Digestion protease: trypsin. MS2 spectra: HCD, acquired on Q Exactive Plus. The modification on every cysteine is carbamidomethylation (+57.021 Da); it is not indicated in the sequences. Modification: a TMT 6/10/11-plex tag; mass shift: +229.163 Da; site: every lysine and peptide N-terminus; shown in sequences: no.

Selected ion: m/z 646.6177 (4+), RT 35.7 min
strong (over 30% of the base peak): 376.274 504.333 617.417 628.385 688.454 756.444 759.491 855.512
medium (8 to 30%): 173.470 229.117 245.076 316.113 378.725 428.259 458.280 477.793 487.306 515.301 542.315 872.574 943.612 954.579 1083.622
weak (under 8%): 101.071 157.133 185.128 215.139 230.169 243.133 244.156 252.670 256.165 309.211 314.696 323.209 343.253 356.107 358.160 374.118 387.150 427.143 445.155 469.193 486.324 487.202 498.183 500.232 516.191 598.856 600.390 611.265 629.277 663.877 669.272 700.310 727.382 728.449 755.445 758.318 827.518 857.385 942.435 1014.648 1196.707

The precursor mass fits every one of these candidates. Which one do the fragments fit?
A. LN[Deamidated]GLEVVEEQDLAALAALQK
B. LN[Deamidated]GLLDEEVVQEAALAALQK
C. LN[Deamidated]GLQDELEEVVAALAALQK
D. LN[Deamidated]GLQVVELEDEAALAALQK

LN[Deamidated]GLQVVELEDEAALAALQK, option D. Number of matched b and y ions: 14 for A, 14 for B, 15 for C and 19 for D.

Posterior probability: 0.99
Peak assignments:
y1 +K	376.274
y2 +Q	504.333
y2^2	252.670
y3 +L	617.417
y3^2	309.211
y4 +A	688.454
y5 +A	759.491
y6 +L	872.574
y7 +A	943.612
y8 +A	1014.648
b1 +L	343.253
b2 +N[Deamidated]	458.280
b3 +G	515.301
b4 +L	628.385
b5 +Q	756.444
b6 +V	855.512
b7 +V	954.579
b8 +E	1083.622
b9 +L	1196.707
y2-H2O	486.324
y2-NH3^2	244.156
y3-NH3	600.390
a3	487.306
a5	728.449
a6	827.518
int. AL-CO	157.133
int. AL	185.128
int. EL-CO	215.139
int. VE	229.117
int. EL	243.133
int. ED	245.076
int. AAL	256.165
int. DEA	316.113
int. EDE-H2O	356.107
int. LED	358.160
int. EDE	374.118
int. DEAA	387.150
int. EDEA	445.155
int. ELED	487.202
imm Q	101.071
tag ion	230.169